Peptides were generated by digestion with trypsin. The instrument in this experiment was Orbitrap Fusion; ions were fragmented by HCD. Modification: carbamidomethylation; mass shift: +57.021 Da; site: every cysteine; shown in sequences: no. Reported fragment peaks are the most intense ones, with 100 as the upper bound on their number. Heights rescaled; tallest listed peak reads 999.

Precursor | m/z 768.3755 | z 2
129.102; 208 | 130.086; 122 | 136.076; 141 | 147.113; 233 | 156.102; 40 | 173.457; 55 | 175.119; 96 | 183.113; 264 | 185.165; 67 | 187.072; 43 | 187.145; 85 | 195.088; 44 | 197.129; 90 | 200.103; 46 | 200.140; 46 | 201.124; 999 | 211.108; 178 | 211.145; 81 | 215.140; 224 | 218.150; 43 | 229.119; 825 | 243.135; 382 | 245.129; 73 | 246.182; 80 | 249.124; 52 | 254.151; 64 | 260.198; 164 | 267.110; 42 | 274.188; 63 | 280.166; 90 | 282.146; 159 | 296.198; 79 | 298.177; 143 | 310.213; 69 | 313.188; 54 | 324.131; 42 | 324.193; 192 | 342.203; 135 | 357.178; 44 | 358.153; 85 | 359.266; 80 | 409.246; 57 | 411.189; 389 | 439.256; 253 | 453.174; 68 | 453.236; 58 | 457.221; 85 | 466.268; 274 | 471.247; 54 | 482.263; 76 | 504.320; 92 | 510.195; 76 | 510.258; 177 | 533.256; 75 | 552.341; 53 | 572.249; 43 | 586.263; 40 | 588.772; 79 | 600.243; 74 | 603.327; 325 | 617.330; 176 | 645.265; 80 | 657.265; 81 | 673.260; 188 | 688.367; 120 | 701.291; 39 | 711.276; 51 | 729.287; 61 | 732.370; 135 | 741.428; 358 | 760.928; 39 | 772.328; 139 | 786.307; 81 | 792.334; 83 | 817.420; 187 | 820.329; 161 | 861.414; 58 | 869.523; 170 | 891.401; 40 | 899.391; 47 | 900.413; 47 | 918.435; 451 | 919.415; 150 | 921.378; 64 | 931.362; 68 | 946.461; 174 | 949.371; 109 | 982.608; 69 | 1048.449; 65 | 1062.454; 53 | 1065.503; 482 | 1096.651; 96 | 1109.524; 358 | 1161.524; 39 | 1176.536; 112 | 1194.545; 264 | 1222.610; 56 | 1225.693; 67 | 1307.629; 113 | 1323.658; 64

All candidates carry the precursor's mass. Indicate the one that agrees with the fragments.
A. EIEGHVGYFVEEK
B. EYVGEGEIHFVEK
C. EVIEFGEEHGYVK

Answer: C
Ion types: b and y; matched: 2 for A, 2 for B and 15 for C.

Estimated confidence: 0.99
Peak identities: 129.102: y1-H2O, 130.086: y1-NH3, 136.076: imm Y, 147.113: y1, 187.072: internal-GE, 195.088: internal-HG, 201.124: a2, 211.108: b2-H2O, 215.140: internal-IE-CO, 229.119: b2, 243.135: internal-IE, 246.182: y2, 267.110: internal-EH, 324.131: internal-EHG, 324.193: b3-H2O, 342.203: b3, 358.153: internal-HGY, 409.246: y3, 453.174: internal-GEEH, 453.236: b4-H2O, 457.221: internal-HGYV, 466.268: y4, 471.247: b4, 533.256: y9 2+, 588.772: y10-H2O 2+, 603.327: y5, 732.370: y6, 861.414: y7, 918.435: y8, 1065.503: y9, 1176.536: y10-H2O, 1194.545: y10, 1307.629: y11